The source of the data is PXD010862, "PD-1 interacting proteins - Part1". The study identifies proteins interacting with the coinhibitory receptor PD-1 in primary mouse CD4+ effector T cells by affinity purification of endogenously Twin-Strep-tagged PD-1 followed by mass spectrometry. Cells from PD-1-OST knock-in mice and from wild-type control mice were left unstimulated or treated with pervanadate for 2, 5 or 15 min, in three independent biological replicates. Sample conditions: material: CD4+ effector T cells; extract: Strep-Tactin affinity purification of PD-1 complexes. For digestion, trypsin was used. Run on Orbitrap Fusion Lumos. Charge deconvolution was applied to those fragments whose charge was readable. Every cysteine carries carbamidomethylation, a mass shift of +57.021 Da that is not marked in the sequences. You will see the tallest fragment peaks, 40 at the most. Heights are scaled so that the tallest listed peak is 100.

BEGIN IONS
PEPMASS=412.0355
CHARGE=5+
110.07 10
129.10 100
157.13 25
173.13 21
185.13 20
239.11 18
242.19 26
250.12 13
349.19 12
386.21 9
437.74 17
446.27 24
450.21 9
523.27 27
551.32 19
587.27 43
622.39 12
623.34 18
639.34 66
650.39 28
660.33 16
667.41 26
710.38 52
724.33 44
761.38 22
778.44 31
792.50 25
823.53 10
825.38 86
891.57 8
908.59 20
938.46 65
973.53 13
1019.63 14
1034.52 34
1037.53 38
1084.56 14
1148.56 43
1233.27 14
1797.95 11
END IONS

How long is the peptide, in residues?
17 residues.

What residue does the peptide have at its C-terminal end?
Arginine, i.e. R.

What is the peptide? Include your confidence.
#1 LKPKPIDVQVITHHM(ox)QR (high, 98%)

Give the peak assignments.
y3 = 450.21; y4 = 587.27; y5 = 724.33; y6 = 825.38; y7 = 938.46; y8 = 1037.53; b2 = 242.19; b7 = 792.50; b8 = 891.57; b9 = 1019.63; y3-CH4SO = 386.21; y4-CH4SO = 523.27; y5-CH4SO = 660.33; y6-CH4SO = 761.38; y8-CH4SO = 973.53; y9-NH3 = 1148.56; y15-NH3 = 1797.95; int(PKPID) = 551.32; int(PKPIDV) = 650.39; immonium H = 110.07

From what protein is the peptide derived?
Actin-related protein 3 (Actr3, Q99JY9), residues 358 to 374.

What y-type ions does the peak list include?
y3, y4, y5, y6, y7 and y8.